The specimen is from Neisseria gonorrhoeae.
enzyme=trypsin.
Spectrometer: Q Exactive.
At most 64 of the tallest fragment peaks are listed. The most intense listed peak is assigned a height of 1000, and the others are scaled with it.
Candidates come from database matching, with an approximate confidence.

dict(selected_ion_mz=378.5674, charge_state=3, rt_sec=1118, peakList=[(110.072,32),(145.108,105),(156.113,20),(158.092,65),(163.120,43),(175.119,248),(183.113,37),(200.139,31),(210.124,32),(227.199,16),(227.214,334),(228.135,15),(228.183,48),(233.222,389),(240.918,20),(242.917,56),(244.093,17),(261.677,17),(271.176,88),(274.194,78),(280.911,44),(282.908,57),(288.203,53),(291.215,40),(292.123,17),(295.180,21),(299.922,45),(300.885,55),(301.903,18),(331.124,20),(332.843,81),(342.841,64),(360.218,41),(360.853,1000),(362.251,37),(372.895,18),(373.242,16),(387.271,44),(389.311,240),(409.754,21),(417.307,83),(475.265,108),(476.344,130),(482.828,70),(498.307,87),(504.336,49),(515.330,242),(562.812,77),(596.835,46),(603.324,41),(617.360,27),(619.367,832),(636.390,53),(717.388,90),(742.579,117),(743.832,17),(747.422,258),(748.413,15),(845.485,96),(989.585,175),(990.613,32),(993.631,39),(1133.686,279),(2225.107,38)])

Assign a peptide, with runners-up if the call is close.
1. [iTRAQ4plex]-K[iTRAQ4plex]SDQVIR (prob. 0.99)

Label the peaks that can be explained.
619.367 → b3
1133.686 → precursor
747.422 → b4
175.119 → y1
515.330 → y4
389.311 → a1
476.344 → a2
145.108 → intact tag
717.388 → y6
271.176 → y2-NH3
498.307 → y4-NH3
417.307 → b1
158.092 → y1-NH3
288.203 → y2
504.336 → b2
387.271 → y3
331.124 → internal SDQ
372.895 → precursor-NH3+++

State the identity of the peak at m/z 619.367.
The peak at m/z 619.367 belongs to b3, i.e. the first 3 residues (KSD), charge 1+.

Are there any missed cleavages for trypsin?
The peptide has 1, after K1.

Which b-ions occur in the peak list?
b1, b2, b3 and b4.